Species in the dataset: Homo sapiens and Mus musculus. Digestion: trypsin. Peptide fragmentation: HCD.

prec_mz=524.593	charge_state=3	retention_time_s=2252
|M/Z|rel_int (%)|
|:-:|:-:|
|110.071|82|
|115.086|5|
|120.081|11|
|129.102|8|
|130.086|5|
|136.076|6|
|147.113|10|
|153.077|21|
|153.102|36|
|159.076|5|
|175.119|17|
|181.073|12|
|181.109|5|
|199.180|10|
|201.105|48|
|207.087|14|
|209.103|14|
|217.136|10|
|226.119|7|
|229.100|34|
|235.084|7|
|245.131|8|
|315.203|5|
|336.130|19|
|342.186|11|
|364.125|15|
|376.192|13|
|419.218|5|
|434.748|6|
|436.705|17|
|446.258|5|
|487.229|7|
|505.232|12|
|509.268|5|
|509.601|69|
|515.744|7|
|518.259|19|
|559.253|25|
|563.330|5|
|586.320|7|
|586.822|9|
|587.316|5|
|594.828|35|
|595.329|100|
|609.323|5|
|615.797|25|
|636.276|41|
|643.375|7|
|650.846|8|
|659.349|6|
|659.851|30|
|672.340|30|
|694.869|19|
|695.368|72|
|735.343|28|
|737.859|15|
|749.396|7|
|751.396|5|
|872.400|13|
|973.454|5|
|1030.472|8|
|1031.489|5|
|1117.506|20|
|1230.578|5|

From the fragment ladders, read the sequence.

Taking the precursor at m/z 524.593 with its charge of 3+, we get a neutral mass of 1570.757 Da.

With water plus a proton (19.018) as the starting point, the y ladder from the C-terminus reads:
y1 175.119: +156.101 = R
y? 376.192: +201.073 = a gap that fits N + S (order open)
y? 505.232: +129.040 = E
y? 636.276: +131.044 = M
y? 735.343: +99.067 = V
y? 872.400: +137.057 = H
y? 973.454: +101.054 = T
y? 1030.472: +57.018 = G
y? 1117.506: +87.034 = S
y? 1230.578: +113.072 = L/I
Last y ion to MH+: 341.19 = a stretch that the mass alone does not identify

b series from the N-terminal end, starting value H+ (1.007):
b2 229.100: +228.093 = a gap that fits D + L/I, or E + V, or M + P, or N + N (order open)
b3 342.186: +113.086 = L/I

Together the steps give (228.093 Da)LLSGTHVME(201.073 Da)R, with each open stretch written as its mass. Leu and Ile weigh the same, so both are written L.

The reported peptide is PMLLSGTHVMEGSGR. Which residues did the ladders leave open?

228.093 = PM (calculated 228.093)
201.073 = GSG (calculated 201.075)
The peptide's calculated mass is 1570.760 Da.

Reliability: high
Assigned peaks:
110.071: immonium H
159.076: internal-GT
175.119: y1
201.105: a2
217.136: internal-ML-CO
229.100: b2
245.131: internal-ML
342.186: b3
376.192: y4
419.218: b8 2+
436.705: y8 2+
487.229: y9 2+
505.232: y5
515.744: y10 2+
559.253: y11 2+
615.797: y12 2+
636.276: y6
672.340: y13 2+
735.343: y7
737.859: y14 2+
872.400: y8
973.454: y9
1030.472: y10
1117.506: y11
1230.578: y12